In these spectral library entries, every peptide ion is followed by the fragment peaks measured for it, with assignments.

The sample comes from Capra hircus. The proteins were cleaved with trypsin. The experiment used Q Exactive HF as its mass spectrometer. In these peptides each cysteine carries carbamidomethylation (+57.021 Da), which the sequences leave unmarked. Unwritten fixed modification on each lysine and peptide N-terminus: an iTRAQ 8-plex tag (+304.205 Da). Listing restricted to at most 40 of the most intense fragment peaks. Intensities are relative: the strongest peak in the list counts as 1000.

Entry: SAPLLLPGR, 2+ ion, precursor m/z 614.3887
(110.071 m/z, 122)
(112.087 m/z, 74) R-17 immonium
(136.076 m/z, 66)
(145.101 m/z, 67)
(147.109 m/z, 112)
(155.082 m/z, 64) int(PG)
(158.093 m/z, 66) y1-17
(172.108 m/z, 71)
(175.119 m/z, 290) y1
(183.149 m/z, 116) int(PL-28)
(201.182 m/z, 237)
(203.185 m/z, 164)
(205.191 m/z, 123)
(211.144 m/z, 167) int(PL)
(219.192 m/z, 78)
(221.195 m/z, 79)
(227.432 m/z, 89)
(269.162 m/z, 65)
(312.167 m/z, 519) y3-17
(324.228 m/z, 292) int(PLL)
(329.193 m/z, 514) y3
(369.212 m/z, 102)
(374.229 m/z, 252)
(392.240 m/z, 336) b1
(435.283 m/z, 109) a2
(442.277 m/z, 187) y4
(445.266 m/z, 92) b2-18
(463.276 m/z, 302) b2
(555.360 m/z, 113) y5
(668.437 m/z, 78) y6
(673.417 m/z, 214) b4
(765.498 m/z, 536) y7
(786.500 m/z, 117) b5
(836.531 m/z, 207) y8
(923.567 m/z, 1000)
(1063.656 m/z, 79)
(1079.655 m/z, 108)
(1081.668 m/z, 207)
(1085.673 m/z, 159)
(1087.674 m/z, 81)
Est. probability: 99%

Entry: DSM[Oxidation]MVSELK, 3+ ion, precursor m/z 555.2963
(102.055 m/z, 203) E immonium
(104.053 m/z, 542) M immonium
(110.071 m/z, 1000)
(129.102 m/z, 118)
(136.075 m/z, 172)
(139.086 m/z, 191)
(141.092 m/z, 183)
(145.101 m/z, 262)
(147.109 m/z, 351)
(153.108 m/z, 362)
(159.104 m/z, 163)
(163.097 m/z, 135)
(163.112 m/z, 138)
(175.120 m/z, 238)
(201.181 m/z, 639)
(203.184 m/z, 519)
(205.191 m/z, 245)
(217.083 m/z, 133)
(219.192 m/z, 356)
(221.194 m/z, 336)
(223.201 m/z, 145)
(227.411 m/z, 135)
(227.436 m/z, 120)
(245.132 m/z, 133)
(305.210 m/z, 252) whole tag
(318.650 m/z, 272)
(323.219 m/z, 189)
(418.292 m/z, 159)
(420.235 m/z, 216) b1
(451.314 m/z, 794) y1
(489.255 m/z, 339) b2-18
(507.267 m/z, 253) b2
(527.328 m/z, 134)
(564.399 m/z, 231) y2
(590.304 m/z, 257) b3-64
(636.295 m/z, 182) b3-18
(654.303 m/z, 833) b3
(721.343 m/z, 161) b4-64
(780.472 m/z, 197) y4
(785.350 m/z, 378) b4
Est. probability: 99%